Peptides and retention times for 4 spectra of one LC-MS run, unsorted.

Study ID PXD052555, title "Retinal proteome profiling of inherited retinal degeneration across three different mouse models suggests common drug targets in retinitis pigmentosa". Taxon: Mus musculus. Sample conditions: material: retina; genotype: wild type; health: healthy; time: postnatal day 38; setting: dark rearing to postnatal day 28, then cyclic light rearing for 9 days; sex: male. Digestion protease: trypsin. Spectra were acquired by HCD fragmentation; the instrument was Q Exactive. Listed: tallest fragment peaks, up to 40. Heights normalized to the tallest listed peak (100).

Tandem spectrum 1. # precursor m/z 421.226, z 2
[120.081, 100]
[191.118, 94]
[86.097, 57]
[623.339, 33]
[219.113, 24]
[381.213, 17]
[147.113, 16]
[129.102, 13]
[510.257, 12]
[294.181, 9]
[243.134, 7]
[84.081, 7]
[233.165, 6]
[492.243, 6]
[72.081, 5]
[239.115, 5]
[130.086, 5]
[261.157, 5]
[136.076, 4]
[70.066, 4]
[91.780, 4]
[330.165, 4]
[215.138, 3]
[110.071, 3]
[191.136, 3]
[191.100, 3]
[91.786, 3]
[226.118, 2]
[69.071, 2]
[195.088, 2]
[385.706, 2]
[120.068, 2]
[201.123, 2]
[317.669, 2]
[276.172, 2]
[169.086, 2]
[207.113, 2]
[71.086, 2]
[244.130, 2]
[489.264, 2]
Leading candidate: AFLESFK 0.99
Peak identities:
120.081  imm(F)
191.118  a2
86.097  imm(L/I)
623.339  y5
219.113  b2
381.213  y3
147.113  y1
129.102  y1-H2O
510.257  y4
294.181  y2
243.134  internal-LE
84.081  imm(K-NH3)
492.243  y4-H2O
130.086  y1-NH3
330.165  internal-LES
215.138  internal-LE-CO
385.706  y6(2+)
276.172  y2-H2O
Elution time: 74.2 minutes

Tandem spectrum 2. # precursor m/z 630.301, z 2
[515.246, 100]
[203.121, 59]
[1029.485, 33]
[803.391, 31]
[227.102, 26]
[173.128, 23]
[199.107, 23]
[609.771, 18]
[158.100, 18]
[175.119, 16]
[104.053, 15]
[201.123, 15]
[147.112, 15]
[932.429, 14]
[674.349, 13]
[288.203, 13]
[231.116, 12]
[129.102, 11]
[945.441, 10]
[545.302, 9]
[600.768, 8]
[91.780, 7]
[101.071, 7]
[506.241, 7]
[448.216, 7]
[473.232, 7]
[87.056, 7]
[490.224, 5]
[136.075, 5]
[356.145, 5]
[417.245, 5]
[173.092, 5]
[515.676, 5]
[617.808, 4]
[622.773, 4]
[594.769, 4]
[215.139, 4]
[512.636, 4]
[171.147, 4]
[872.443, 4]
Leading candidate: MVPEEEQELR 0.99
Peak identities:
515.246  y8(2+)
203.121  a2
1029.485  y8
803.391  y6
227.102  internal-PE
199.107  internal-PE-CO
175.119  y1
104.053  imm(M)
932.429  y7
674.349  y5
288.203  y2
231.116  b2
545.302  y4
101.071  imm(Q)
506.241  y8-H2O(2+)
356.145  internal-PEE
417.245  y3
Elution time: 46.7 minutes

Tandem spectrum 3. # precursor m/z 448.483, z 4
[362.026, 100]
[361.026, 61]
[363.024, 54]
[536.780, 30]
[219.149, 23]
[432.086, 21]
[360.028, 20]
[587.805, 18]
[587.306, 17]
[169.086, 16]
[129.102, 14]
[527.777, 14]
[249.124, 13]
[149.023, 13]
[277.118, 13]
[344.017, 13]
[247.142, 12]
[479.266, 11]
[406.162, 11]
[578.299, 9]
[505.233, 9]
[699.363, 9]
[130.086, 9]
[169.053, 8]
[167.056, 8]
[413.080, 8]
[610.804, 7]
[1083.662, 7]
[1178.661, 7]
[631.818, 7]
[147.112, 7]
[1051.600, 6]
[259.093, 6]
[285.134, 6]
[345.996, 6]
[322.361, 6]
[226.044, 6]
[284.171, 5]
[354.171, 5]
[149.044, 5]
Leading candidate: VFEELTDIERQFHK 0.99
Peak identities:
536.780  y8(2+)
219.149  a2
587.805  y9(2+) isotope
587.306  y9(2+)
129.102  y1-H2O
527.777  y8-H2O(2+)
247.142  b2
479.266  y7(2+)
406.162  internal-FEE
578.299  y9-H2O(2+)
505.233  b4
699.363  y11-H2O(2+)
130.086  y1-NH3
147.112  y1
284.171  y2
Elution time: 105.8 minutes

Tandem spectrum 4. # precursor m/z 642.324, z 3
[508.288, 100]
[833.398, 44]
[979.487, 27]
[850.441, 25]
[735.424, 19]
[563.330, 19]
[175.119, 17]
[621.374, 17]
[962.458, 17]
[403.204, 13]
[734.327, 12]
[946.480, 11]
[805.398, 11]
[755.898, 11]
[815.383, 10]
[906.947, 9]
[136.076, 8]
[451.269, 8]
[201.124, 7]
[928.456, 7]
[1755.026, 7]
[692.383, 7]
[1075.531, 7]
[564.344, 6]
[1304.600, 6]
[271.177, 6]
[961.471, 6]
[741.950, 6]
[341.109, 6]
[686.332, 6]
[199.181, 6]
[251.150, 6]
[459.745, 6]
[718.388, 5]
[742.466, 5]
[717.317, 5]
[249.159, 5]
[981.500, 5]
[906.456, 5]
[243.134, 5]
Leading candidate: FSFHTNVLEDNIGYLR 0.99
Peak identities:
508.288  y4
833.398  b7
979.487  y8
850.441  y7
735.424  y6
175.119  y1
621.374  y5
962.458  y8-NH3
734.327  b6
946.480  b8
805.398  a7
815.383  b7-H2O
136.076  imm(Y)
451.269  y3
928.456  b8-H2O
1075.531  b9
1304.600  b11
271.177  y2-NH3
961.471  y8-H2O
718.388  y6-NH3
243.134  internal-LE
Elution time: 110.6 minutes